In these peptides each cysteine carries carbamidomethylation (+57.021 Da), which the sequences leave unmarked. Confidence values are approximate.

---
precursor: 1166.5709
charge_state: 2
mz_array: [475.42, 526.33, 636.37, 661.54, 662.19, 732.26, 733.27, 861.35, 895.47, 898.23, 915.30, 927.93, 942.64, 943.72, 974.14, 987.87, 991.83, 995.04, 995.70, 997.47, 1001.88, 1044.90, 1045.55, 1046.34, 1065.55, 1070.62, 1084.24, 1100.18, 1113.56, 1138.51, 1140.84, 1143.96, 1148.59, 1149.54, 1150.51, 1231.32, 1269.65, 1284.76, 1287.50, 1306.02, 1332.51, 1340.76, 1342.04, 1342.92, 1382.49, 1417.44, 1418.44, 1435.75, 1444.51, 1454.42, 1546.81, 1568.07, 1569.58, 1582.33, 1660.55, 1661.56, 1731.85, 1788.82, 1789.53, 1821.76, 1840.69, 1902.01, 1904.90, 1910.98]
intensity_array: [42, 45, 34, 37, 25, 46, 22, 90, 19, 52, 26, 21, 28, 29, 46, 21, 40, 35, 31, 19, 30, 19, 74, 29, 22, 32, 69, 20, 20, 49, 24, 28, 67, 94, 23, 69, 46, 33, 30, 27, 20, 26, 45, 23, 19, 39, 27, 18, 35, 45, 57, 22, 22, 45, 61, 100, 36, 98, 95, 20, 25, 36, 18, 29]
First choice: QNTSIGANEWADALEASVAAVSK - firm
Formula: C99H158N28O37
Backbone bonds with an ion: 13 of 22
Neutral mass: 2331.127 Da
Peak annotations: 475.42 y5, 526.33 b5-H2O, 661.54 y7, 732.26 y8, 733.27 y8 iso1, 861.35 y9, 898.23 b9-NH3, 915.30 b9, 942.64 y19-H2O++, 995.04 y20++, 1045.55 y11, 1231.32 y13, 1287.50 b12, 1417.44 y14, 1418.44 y14 iso1, 1546.81 y15, 1660.55 y16, 1731.85 y17, 1788.82 y18, 1840.69 b18-NH3, 1902.01 y19, 1910.98 b19-H2O

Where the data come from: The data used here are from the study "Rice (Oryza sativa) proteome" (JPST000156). The sample was sourced from Oryza sativa. The protein sample was treated with trypsin for digestion. Acquisition instrument: LTQ Orbitrap. MS2 resolution: low (0.5 m/z tolerance).